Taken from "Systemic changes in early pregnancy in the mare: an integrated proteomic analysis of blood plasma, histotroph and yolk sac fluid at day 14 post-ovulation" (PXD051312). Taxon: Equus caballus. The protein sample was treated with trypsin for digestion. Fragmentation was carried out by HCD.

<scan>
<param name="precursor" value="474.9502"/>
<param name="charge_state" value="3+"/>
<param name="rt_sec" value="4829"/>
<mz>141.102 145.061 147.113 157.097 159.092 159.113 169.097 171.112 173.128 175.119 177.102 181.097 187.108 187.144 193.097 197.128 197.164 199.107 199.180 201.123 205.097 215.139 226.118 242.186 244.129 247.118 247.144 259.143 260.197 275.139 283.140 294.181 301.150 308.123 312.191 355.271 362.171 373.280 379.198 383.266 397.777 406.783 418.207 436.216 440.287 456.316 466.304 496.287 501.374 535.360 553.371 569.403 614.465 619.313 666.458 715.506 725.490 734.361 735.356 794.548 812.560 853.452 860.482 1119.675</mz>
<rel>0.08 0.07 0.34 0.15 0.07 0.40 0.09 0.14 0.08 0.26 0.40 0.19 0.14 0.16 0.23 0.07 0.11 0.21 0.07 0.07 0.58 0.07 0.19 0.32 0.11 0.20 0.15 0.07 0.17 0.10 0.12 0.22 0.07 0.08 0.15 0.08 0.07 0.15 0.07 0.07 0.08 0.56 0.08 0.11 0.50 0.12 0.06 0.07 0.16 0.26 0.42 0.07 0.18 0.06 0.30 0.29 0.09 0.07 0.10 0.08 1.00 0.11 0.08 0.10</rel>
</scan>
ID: FGVSGYPTLKILK (confident)
Elemental formula: C69H111N15O17
Monoisotopic mass: 1421.8282 Da
Precursor error: +0.4 ppm
Cleavages seen: 9 of 12
Protein: Protein disulfide-isomerase (PDIA4, F6WGL8)
Residues: 735-747
Precursor neutral mass: 1421.829 Da
Order not fixed by the main ion series: F1-G2, S4-Y6
Matched peaks:
147.113  y1+
177.102  a2+
187.144  y3++
205.097  b2+
226.118  internal GVS-H2O
242.186  y2-H2O+
244.129  internal GVS
260.197  y2+
294.181  internal PTL-H2O
301.150  internal GVSG
308.123  internal SGY
312.191  internal PTL
355.271  y3-H2O+
362.171  internal YPT
373.280  y3+
397.777  y7-H2O++
406.783  y7++
440.287  internal PTLK
456.316  internal TLKI
501.374  y4+
553.371  internal PTLKI
614.465  y5+
666.458  internal PTLKIL
715.506  y6+
794.548  y7-H2O+
812.560  y7+
1119.675  y10+